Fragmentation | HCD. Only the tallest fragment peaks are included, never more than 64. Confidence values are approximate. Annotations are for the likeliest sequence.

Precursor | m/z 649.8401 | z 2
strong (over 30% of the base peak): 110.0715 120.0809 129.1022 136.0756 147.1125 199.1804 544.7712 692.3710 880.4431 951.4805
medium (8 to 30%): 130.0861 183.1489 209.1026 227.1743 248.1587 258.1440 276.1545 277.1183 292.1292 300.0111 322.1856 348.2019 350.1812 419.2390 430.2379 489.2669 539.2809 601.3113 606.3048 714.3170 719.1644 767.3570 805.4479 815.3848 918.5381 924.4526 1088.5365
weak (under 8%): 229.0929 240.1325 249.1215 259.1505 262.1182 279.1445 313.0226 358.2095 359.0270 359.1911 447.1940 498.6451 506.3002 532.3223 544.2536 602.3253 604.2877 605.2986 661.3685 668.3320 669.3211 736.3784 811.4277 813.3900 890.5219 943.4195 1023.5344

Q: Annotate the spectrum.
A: y(1) = 147.1125, y(2) = 276.1545, y(4) = 489.2669, y(5) = 604.2877, y(6) = 767.3570, y(7) = 880.4431, y(8) = 951.4805, y(9) = 1088.5365, y(9)²⁺ = 544.7712, y(10)²⁺ = 601.3113, b(3) = 348.2019, b(4) = 419.2390, b(5) = 532.3223, b(8) = 924.4526, b(9) = 1023.5344, y(1)-H2O = 129.1022, y(1)-NH3 = 130.0861, y(2)-H2O = 258.1440, a(2) = 183.1489, int(HA) = 209.1026, int(LHA) = 322.1856, imm. H = 110.0715, imm. Y = 136.0756

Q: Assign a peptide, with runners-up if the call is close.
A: PLHALYDNVEK, 99%

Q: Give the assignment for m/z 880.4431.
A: m/z 880.4431 = y(7); the last 7 residues (LYDNVEK), charge 1+.

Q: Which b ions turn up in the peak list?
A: b3, b4, b5, b8 and b9.